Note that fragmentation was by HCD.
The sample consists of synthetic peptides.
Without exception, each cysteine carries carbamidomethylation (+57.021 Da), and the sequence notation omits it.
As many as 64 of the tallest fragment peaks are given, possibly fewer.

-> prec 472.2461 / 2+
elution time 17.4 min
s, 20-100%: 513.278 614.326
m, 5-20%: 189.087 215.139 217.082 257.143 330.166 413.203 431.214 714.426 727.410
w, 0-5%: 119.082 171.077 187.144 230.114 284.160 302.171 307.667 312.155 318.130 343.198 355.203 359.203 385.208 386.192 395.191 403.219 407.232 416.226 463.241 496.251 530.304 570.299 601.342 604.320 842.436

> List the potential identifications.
{"TDITPGPSR": 0.99}

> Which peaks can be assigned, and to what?
513.28 y_5; 614.33 y_6; 217.08 b_2; 431.21 b_4; 727.41 y_7; 330.17 b_3; 257.14 y_5 2+; 215.14 int(IT); 413.20 b_4-H2O; 189.09 a_2; 463.24 prec-H2O 2+; 307.67 y_6 2+; 416.23 y_4; 187.14 int(IT-CO); 302.17 a_3; 842.44 y_8; 312.16 b_3-H2O; 403.22 a_4; 355.20 y_7-H2O 2+; 496.25 y_5-NH3; 359.20 y_3

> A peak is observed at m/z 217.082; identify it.
The peak at m/z 217.082 belongs to b_2, i.e. the first 2 residues (TD), charge 1+.

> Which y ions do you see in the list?
y3, y4, y5, y6, y7 and y8.

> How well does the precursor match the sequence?
The theoretical m/z is 472.2458, which gives an error of +0.6 ppm.

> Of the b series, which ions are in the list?
b2, b3 and b4.